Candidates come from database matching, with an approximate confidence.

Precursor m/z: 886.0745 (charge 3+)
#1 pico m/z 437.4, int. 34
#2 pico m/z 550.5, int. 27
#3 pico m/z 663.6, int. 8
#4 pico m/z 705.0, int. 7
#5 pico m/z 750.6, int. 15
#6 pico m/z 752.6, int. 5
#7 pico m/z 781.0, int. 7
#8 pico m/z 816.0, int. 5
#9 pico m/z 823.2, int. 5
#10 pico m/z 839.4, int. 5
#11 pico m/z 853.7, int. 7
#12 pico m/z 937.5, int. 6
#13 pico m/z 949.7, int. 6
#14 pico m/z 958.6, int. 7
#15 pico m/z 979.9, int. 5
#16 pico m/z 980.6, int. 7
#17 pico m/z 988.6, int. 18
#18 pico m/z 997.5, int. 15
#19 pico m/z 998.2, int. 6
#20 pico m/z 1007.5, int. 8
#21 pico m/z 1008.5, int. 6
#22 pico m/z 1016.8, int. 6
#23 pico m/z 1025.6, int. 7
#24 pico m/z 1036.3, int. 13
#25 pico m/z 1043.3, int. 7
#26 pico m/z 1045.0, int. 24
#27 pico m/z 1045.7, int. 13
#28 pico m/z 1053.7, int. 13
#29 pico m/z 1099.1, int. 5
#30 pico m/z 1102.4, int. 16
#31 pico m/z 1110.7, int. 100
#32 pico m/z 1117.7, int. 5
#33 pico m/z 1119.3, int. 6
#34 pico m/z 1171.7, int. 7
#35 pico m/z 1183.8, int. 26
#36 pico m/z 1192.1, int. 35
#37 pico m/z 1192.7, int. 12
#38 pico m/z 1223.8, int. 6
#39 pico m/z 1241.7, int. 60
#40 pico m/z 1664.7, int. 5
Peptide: DSSDSSYGNEEIFEAFQSLLYVR
Estimated probability: 90%
Lower-ranked matches: n/a
Formula: C117H170N28O43; Precursor error: +1.5 ppm; Share of listed intensity explained: 63%; Cleavages seen: 9 of 22; Precursor neutral mass: 2655.202 Da; Order not shown by the fragments: D1-E11, I12-E14, F16-Q17
Peak assignments: 437.4 = y3, 550.5 = y4, 663.6 = y5, 750.6 = y6, 781.0 = b14²⁺, 988.6 = b18-H2O²⁺, 997.5 = b18²⁺, 1025.6 = y8, 1045.0 = b19-H2O²⁺, 1110.7 = b20²⁺, 1117.7 = y19-H2O²⁺, 1171.7 = b11, 1192.1 = b21²⁺, 1241.7 = b22²⁺

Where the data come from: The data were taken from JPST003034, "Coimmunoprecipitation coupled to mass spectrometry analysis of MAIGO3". Taxon: Arabidopsis thaliana. Digestion protease: trypsin. The experiment used LTQ Orbitrap as its mass spectrometer. The fragment scans are low resolution (about ±0.5 m/z).